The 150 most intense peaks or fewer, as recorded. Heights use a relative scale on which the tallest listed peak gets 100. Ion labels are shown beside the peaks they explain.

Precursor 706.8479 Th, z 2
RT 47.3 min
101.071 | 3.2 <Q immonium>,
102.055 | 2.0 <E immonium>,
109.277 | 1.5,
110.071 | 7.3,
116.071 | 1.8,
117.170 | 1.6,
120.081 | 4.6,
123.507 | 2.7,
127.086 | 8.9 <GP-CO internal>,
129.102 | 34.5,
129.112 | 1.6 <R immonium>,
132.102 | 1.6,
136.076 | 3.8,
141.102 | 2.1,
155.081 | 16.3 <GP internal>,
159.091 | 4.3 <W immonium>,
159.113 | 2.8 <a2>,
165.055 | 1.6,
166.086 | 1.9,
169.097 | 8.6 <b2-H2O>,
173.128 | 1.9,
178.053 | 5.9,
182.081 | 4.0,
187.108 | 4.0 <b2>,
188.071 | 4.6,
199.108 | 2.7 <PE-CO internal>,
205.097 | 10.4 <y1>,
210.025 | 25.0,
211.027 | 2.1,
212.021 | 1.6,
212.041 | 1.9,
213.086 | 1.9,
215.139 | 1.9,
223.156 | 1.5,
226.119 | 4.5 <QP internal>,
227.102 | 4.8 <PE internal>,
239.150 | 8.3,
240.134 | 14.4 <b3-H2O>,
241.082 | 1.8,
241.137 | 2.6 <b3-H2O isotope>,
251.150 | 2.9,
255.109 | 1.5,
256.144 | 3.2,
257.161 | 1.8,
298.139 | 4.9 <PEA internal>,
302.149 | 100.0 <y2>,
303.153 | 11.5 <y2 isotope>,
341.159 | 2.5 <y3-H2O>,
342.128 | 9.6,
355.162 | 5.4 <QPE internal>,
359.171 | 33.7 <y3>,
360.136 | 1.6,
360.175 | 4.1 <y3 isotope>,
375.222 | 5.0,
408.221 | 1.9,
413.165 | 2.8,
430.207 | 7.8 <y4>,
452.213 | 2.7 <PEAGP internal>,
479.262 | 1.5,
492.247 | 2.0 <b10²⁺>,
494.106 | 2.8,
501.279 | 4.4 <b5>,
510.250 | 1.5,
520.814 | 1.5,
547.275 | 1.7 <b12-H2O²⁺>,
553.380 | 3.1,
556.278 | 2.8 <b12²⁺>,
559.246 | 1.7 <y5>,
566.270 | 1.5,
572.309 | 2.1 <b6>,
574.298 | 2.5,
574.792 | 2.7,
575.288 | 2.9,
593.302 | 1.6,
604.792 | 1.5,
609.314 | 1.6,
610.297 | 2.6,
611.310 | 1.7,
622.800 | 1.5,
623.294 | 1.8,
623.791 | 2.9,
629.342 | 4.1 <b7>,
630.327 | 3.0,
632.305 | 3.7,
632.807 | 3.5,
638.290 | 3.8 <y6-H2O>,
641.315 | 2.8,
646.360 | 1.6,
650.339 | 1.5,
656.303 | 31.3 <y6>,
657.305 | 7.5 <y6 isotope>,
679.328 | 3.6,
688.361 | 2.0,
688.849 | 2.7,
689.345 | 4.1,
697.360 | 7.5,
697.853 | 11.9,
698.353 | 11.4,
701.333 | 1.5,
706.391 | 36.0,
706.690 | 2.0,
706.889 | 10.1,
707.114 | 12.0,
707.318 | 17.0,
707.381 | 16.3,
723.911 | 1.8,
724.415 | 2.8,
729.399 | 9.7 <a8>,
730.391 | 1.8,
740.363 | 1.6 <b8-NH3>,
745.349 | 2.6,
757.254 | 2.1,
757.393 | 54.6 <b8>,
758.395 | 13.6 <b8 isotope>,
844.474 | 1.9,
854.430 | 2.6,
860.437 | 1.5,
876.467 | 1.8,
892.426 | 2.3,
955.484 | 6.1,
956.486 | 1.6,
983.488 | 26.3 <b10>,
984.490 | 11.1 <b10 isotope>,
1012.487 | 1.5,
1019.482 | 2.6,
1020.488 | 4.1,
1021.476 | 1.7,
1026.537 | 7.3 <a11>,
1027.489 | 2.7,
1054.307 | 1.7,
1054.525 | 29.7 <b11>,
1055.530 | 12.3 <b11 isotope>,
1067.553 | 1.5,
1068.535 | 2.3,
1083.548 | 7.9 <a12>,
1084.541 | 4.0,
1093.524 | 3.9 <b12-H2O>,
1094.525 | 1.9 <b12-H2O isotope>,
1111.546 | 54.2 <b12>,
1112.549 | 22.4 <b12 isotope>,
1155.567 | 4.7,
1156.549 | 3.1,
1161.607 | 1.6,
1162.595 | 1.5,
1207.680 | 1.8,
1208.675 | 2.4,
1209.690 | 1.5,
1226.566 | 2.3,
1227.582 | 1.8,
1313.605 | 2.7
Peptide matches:
1. VSASRAGQPEAGPW (99%)
Modifications: none | Calculated monoisotopic mass: 1411.6844 Da | Precursor error: -2.2 ppm | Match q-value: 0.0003 | Source protein: Peroxisomal leader peptide-processing protease (TYSND1, Q2T9J0) | Protein positions: 19-32 | Precursor neutral mass: 1411.681 Da

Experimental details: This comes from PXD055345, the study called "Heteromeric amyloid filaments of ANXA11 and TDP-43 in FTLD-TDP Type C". Sample species: Homo sapiens. Sample details: material: prefrontal cortex, sarkosyl-insoluble filament extract; clinical group: FTLD-TDP type C; extract: sarkosyl-insoluble, chymotrypsin digest; fraction: 2. Proteolysis: chymotrypsin. The peptide ions were fragmented by HCD; the mass spectrometer was Q Exactive Plus.